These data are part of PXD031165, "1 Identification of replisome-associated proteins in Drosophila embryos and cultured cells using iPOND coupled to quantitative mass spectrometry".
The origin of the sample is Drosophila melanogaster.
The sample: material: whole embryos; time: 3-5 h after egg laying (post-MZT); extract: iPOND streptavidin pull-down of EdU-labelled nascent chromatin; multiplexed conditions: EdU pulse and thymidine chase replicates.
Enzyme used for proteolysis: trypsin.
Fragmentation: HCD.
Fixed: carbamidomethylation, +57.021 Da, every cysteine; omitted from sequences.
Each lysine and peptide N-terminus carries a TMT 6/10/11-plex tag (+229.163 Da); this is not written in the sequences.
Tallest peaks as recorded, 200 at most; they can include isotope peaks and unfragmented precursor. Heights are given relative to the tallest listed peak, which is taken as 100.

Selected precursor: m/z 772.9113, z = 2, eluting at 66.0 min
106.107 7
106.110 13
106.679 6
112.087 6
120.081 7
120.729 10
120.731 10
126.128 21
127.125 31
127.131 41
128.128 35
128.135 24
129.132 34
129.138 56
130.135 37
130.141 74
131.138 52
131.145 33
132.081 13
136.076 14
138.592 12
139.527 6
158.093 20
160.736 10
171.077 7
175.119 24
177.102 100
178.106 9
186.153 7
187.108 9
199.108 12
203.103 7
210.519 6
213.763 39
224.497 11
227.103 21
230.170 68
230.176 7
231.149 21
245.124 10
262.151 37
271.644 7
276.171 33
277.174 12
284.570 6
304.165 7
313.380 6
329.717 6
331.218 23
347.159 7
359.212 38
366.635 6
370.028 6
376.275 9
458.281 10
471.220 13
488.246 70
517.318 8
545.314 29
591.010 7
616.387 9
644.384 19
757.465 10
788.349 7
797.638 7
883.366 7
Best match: EVSVLANDPESR
Match probability: 0.99
Modified residues: only the fixed ones
Formula: C62[13C]4H110N17[15N]O24
Calculated mass: 1543.8045 Da
Mass error: +2.3 ppm
Cleavages seen: 8 of 11
Observed mass: 1543.808 Da
Peaks accounted for: 130.141 reporter ion; 488.246 y4; 230.170 cleaved tag; 129.138 reporter ion; 131.138 reporter ion; 127.131 reporter ion; 359.212 b1; 262.151 y2; 130.135 reporter ion; 128.128 reporter ion; 129.132 reporter ion; 131.145 reporter ion; 127.125 reporter ion; 545.314 b3; 175.119 y1; 128.135 reporter ion; 331.218 a1; 126.128 reporter ion; 158.093 y1-NH3; 644.384 b4; 471.220 y4-NH3; 245.124 y2-NH3; 458.281 b2; 757.465 b5; 616.387 a4; 517.318 a3; 788.349 y7; 112.087 R-NH3 immonium